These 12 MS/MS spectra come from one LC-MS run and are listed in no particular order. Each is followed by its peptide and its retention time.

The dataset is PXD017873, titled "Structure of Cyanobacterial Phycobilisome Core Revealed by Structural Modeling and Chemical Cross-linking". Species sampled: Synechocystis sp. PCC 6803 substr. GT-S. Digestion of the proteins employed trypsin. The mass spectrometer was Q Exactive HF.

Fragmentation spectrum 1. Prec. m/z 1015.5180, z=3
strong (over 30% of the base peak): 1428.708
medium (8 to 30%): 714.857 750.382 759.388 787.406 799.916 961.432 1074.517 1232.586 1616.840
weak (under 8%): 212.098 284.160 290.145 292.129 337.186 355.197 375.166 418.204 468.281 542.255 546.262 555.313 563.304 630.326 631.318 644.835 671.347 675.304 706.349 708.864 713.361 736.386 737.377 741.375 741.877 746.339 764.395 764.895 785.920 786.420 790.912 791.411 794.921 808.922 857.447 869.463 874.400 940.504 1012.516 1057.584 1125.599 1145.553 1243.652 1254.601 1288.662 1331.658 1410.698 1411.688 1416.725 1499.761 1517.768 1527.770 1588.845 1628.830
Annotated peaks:
PVS internal: 284.160
y2+: 290.145
YQ internal: 292.129
PVSA internal: 355.197
y3+: 418.204
PVSAI internal: 468.281
b7-H2O+: 542.255
y4+: 546.262
PVSAIS internal: 555.313
b12++: 563.304
PQLYQ internal: 630.326
b13++: 644.835
y5+: 675.304
y13-NH3++: 706.349
b14++: 708.864
y13++: 714.857
y6+: 746.339
b15-H2O++: 750.382
b15++: 759.388
y14++: 764.395
y14++ iso1: 764.895
b9+: 787.406
b16-H2O++: 799.916
b16++: 808.922
b17++: 857.447
y7+: 874.400
y8+: 961.432
b11+: 1012.516
y9+: 1074.517
b12+: 1125.599
y10+: 1145.553
y11+: 1232.586
b13+: 1288.662
y12+: 1331.658
y13-H2O+: 1410.698
y13-NH3+: 1411.688
b14+: 1416.725
y13+: 1428.708
b15-H2O+: 1499.761
b15+: 1517.768
y14+: 1527.770
a16+: 1588.845
b16+: 1616.840
y15+: 1628.830
Top candidate: ASGGSSLARPQLYQTVPVSAISQAEQQDR
Conf.: 99%
Elution time: 55.7 minutes

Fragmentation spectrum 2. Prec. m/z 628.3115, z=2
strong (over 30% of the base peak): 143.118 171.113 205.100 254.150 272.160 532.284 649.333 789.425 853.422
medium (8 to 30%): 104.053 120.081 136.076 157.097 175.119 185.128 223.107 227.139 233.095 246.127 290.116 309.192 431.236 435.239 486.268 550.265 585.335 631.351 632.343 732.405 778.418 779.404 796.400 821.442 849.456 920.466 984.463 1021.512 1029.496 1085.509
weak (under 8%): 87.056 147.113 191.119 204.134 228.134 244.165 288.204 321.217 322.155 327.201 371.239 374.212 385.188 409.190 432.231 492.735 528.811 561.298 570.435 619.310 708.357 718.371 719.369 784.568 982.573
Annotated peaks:
imm. M: 104.053
imm. F: 120.081
a2+: 143.118
b2+: 171.113
y1+: 175.119
TM-CO internal: 205.100
TM internal: 233.095
a3+: 244.165
b3-H2O+: 254.150
b3+: 272.160
TMG internal: 290.116
y2+: 322.155
y3-CH4SO+: 371.239
b4-H2O+: 385.188
y3+: 435.239
y4-CH4SO+: 486.268
y8++: 492.735
y4+: 550.265
y5-CH4SO+: 585.335
prec-H2O++: 619.310
y5+: 649.333
y6-CH4SO+: 732.405
y7-CH4SO+: 789.425
y6+: 796.400
y7+: 853.422
y8-CH4SO+: 920.466
y8+: 984.463
y9-CH4SO+: 1021.512
y9+: 1085.509
Top candidate: GITMGFVDLM[+15.9949]R
Conf.: 99%
Elution time: 60.2 minutes

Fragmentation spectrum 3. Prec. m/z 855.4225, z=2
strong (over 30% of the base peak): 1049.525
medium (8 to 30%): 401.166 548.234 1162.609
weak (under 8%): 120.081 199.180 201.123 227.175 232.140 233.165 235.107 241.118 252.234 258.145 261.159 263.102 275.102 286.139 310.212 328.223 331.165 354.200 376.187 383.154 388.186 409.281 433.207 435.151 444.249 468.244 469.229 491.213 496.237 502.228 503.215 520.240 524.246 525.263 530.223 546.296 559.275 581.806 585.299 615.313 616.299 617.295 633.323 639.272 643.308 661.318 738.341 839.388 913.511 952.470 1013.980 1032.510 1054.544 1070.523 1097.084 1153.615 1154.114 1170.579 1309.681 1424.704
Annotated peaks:
imm. F: 120.081
TV internal: 201.123
y2+: 232.140
FL-CO internal: 233.165
DF-CO internal: 235.107
a3+: 258.145
FL internal: 261.159
DF internal: 263.102
b3+: 286.139
IDF internal: 376.187
b4-H2O+: 383.154
b4+: 401.166
GIDF internal: 433.207
a5+: 520.240
y4+: 524.246
y9++: 525.263
b5-H2O+: 530.223
b5+: 548.234
y10++: 581.806
a6+: 633.323
y5+: 639.272
b6-H2O+: 643.308
b6+: 661.318
y6+: 738.341
y7+: 839.388
y8+: 952.470
y9+: 1049.525
y10+: 1162.609
y11+: 1309.681
y12+: 1424.704
Top candidate: DGIDFLPLTVDYEGR
Conf.: 99%
Elution time: 76.6 minutes

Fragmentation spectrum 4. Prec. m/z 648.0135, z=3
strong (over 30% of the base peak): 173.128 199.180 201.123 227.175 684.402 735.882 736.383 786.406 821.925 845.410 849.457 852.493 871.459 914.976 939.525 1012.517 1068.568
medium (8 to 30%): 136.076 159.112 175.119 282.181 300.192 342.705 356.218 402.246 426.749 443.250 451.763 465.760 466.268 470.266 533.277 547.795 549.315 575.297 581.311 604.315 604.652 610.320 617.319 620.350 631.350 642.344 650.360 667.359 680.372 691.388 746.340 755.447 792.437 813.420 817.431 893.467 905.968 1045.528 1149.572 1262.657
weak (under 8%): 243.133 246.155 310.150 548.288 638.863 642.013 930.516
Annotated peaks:
imm. Y: 136.076
a2+: 173.128
y1+: 175.119
b2+: 201.123
b3-H2O+: 282.181
b3+: 300.192
ATH internal: 310.150
y4+: 402.246
b9++: 465.760
y16+++: 548.288
y5+: 549.315
y11++: 575.297
y17+++: 581.311
y18+++: 610.320
b12-H2O++: 617.319
y6+: 620.350
prec-H2O+++: 642.013
prec-NH3+++: 642.344
y13++: 667.359
b7+: 680.372
y7+: 691.388
y14++: 735.882
y14++ iso1: 736.383
y15++: 786.406
y8+: 792.437
y16++: 821.925
y9+: 849.457
y17++: 871.459
y18-H2O++: 905.968
y18++: 914.976
b9+: 930.516
y10+: 1012.517
y11+: 1149.572
y12+: 1262.657
Top candidate: ISVATHALHYGTAAFGGLR
Conf.: 99%
Probable co-eluting peptide: LLESPAPGIIER, charge 2, m/z 647.87; its peaks: b2+ 227.175, b3+ 356.218, b4+ 443.250, y6+ 684.402, y8+ 852.493, y9+ 939.525, y10+ 1068.568
Elution time: 52.5 minutes

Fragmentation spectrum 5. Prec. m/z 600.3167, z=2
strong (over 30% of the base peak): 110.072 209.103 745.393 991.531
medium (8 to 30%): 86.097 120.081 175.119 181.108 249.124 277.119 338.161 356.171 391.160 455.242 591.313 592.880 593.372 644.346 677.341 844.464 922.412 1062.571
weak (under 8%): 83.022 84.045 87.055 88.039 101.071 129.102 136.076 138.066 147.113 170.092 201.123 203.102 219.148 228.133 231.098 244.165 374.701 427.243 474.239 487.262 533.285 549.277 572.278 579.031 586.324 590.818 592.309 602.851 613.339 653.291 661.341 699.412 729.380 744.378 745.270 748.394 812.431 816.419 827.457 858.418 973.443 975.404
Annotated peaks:
imm. L/I: 86.097
imm. N: 87.055
imm. H: 110.072
imm. F: 120.081
y1+: 175.119
a2+: 181.108
VT internal: 201.123
b2+: 209.103
b3-H2O+: 338.161
b3+: 356.171
a4+: 427.243
b4+: 455.242
y4+: 474.239
y9-H2O++: 487.262
prec-H2O++: 591.313
y6+: 644.346
y7+: 745.393
y8+: 844.464
y9+: 991.531
y10+: 1062.571
Top candidate: HAFVTGIANNR
Conf.: 99%
Elution time: 30.1 minutes

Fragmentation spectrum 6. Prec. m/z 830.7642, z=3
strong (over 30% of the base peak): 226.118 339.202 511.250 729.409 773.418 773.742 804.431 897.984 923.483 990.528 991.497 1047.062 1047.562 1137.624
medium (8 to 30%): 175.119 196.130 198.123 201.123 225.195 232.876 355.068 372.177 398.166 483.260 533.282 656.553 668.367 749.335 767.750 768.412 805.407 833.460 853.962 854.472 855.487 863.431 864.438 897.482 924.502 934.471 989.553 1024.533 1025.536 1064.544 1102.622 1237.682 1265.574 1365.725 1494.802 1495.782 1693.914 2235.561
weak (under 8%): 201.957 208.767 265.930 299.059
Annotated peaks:
y1+: 175.119
PQI internal: 339.202
LEE internal: 372.177
b4+: 398.166
b5+: 511.250
y4+: 533.282
y6+: 729.409
y20+++: 773.418
y14++: 804.431
y15++: 853.962
y16++: 897.482
y8+: 923.483
y17++: 990.528
y9+: 1024.533
y18++: 1047.062
y18++ iso1: 1047.562
y10+: 1137.624
y12+: 1365.725
Top candidate: GDPQIWSVLEEVITGHPVMLNR
Conf.: 99%
Elution time: 95.0 minutes

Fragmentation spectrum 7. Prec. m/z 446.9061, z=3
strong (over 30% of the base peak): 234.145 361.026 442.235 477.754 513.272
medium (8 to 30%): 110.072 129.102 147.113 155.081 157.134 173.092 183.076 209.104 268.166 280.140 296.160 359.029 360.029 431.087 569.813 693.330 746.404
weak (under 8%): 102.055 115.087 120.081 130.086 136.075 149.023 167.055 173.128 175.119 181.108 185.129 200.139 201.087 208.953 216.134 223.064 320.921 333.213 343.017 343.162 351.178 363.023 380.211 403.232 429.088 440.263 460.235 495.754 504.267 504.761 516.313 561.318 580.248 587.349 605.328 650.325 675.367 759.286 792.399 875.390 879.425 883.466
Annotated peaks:
a1+: 102.055
imm. H: 110.072
y1-H2O+: 129.102
y1-NH3+: 130.086
y1+: 147.113
AI-CO internal: 157.134
a2+: 173.092
AH-CO internal: 181.108
b2-H2O+: 183.076
AI internal: 185.129
b2+: 201.087
AH internal: 209.104
y2-H2O+: 216.134
y2+: 234.145
AAH internal: 280.140
b3-H2O+: 296.160
y3+: 333.213
NDL internal: 343.162
AAHA internal: 351.178
y11+++: 380.211
y8++: 442.235
y9++: 477.754
y10-H2O++: 504.267
y10-NH3++: 504.761
y10++: 513.272
y5+: 561.318
y11++: 569.813
y12++: 605.328
y6+: 675.367
y7+: 746.404
y8+: 883.466
Top candidate: EAIAAHANDLVSK
Conf.: 99%
Elution time: 32.2 minutes

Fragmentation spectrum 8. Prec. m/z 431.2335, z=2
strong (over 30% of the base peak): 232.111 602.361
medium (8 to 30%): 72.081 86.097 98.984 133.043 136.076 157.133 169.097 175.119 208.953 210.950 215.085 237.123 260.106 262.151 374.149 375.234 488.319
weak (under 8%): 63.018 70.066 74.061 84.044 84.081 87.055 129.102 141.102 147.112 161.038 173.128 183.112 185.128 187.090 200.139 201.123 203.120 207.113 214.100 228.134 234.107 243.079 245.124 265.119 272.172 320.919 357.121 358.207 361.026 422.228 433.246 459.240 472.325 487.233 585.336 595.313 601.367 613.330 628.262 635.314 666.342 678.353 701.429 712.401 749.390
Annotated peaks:
imm. V: 72.081
imm. L/I: 86.097
imm. N: 87.055
a1+: 133.043
LS-CO internal: 173.128
y1+: 175.119
LS-H2O internal: 183.112
NI-CO internal: 200.139
LS internal: 201.123
NI internal: 228.134
a2+: 232.111
y2-NH3+: 245.124
b2+: 260.106
y2+: 262.151
b3-NH3+: 357.121
y3-NH3+: 358.207
b3+: 374.149
y3+: 375.234
prec-H2O++: 422.228
a4+: 459.240
b4+: 487.233
y4+: 488.319
y5-NH3+: 585.336
y5+: 602.361
y6+: 701.429
Top candidate: C[+57.0215]VNILSR
Conf.: 99%
Elution time: 34.2 minutes

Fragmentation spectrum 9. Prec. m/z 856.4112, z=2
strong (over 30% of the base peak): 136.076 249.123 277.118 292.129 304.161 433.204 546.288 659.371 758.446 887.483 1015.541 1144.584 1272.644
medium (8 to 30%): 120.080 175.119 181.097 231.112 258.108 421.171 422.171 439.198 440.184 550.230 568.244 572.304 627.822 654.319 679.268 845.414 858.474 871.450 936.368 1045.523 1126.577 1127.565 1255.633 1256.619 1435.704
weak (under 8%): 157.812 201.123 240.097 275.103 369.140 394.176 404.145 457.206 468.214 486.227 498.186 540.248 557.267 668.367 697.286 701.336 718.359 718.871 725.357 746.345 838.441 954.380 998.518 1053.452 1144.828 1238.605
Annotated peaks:
imm. F: 120.080
imm. Y: 136.076
y1+: 175.119
QE-H2O internal: 240.097
a2+: 249.123
QE internal: 258.108
b2+: 277.118
YQ internal: 292.129
y2+: 304.161
YQE internal: 421.171
b3-H2O+: 422.171
y3+: 433.204
FYQ internal: 439.198
b3+: 440.184
a4+: 540.248
y4+: 546.288
b4-H2O+: 550.230
b4+: 568.244
y10-H2O++: 627.822
y5+: 659.371
b5-H2O+: 679.268
b5+: 697.286
y11++: 718.359
y6+: 758.446
y7+: 887.483
b7-H2O+: 936.368
b7+: 954.380
y8-NH3+: 998.518
y8+: 1015.541
b8+: 1053.452
y9-H2O+: 1126.577
y9-NH3+: 1127.565
y9+: 1144.584
y10+: 1272.644
y11+: 1435.704
Top candidate: EFYQEQEVILEER
Conf.: 99%
Elution time: 54.3 minutes

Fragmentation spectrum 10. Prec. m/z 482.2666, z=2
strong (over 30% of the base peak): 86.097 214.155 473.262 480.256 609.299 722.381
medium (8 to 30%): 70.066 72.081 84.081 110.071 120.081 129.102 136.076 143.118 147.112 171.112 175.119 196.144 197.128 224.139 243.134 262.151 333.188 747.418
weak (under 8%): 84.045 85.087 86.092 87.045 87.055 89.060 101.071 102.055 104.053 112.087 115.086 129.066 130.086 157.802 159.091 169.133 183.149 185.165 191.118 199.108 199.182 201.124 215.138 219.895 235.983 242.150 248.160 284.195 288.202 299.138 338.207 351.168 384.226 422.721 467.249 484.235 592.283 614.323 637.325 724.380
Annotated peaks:
imm. E-H2O: 84.045
imm. L/I: 86.097
a1+: 101.071
imm. E: 102.055
imm. R-NH3: 112.087
imm. F: 120.081
y1+: 175.119
a2+: 214.155
LE-CO internal: 215.138
b2-H2O+: 224.139
b2+: 242.150
LE internal: 243.134
y2+: 262.151
y3+: 333.188
b3-NH3+: 338.207
b4-NH3+: 467.249
prec-H2O++: 473.262
y4+: 480.256
y5+: 609.299
b5-NH3+: 614.323
y6+: 722.381
Top candidate: QILEFASR
Conf.: 99%
Elution time: 44.2 minutes

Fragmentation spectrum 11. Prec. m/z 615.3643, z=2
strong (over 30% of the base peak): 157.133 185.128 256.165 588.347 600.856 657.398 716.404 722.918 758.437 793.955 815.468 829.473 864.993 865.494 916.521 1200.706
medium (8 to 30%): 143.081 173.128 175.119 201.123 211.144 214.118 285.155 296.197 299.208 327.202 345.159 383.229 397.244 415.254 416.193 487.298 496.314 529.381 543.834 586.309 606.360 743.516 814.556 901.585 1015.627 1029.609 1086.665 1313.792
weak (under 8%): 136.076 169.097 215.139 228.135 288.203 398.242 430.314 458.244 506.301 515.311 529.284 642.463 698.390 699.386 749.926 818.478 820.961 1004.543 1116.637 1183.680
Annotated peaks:
a2+: 173.128
y1+: 175.119
b2+: 201.123
y2+: 288.203
b3-H2O+: 296.197
b4-H2O+: 397.244
b4+: 415.254
y4+: 487.298
b5-H2O+: 496.314
y9-H2O++: 506.301
y9++: 515.311
y5+: 588.347
prec-H2O++: 606.360
y6-H2O+: 698.390
y6+: 716.404
y7+: 815.468
y8+: 916.521
y9+: 1029.609
y10+: 1116.637
Top candidate: LSLTVQTAQLR
Conf.: 99%
Elution time: 48.3 minutes

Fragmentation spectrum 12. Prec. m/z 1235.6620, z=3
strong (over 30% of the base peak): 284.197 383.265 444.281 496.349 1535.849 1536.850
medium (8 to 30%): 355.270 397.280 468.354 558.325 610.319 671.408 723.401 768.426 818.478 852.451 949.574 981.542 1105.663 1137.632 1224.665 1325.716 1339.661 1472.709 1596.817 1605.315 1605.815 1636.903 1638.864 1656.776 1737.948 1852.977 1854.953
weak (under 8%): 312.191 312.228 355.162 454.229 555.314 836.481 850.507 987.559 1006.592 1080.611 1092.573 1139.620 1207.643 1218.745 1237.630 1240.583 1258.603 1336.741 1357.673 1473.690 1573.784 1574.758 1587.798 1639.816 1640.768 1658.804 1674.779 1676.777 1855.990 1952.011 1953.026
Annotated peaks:
b3+: 284.197
TPL internal: 312.191
LVV internal: 312.228
PAGE internal: 355.162
a4+: 355.270
b4+: 383.265
y4+: 444.281
PAGEV internal: 454.229
a5+: 468.354
b5+: 496.349
PLTSGV internal: 555.314
y5+: 558.325
y6+: 671.408
y14++: 768.426
y7+: 818.478
b9+: 850.507
b10+: 949.574
y8+: 981.542
b11+: 1006.592
y9+: 1080.611
b12+: 1105.663
y10+: 1137.632
y11-NH3+: 1207.643
b13+: 1218.745
y11+: 1224.665
y12+: 1325.716
y14+: 1535.849
y14+ iso1: 1536.850
y31-NH3++: 1596.817
y31++: 1605.315
y31++ iso1: 1605.815
y15+: 1636.903
y16+: 1737.948
Top candidate: ALVVIPAGEVGVIETM[+15.9949]GTVDTTPLTSGVYFLNPLSK
Conf.: 99%
Elution time: 89.4 minutes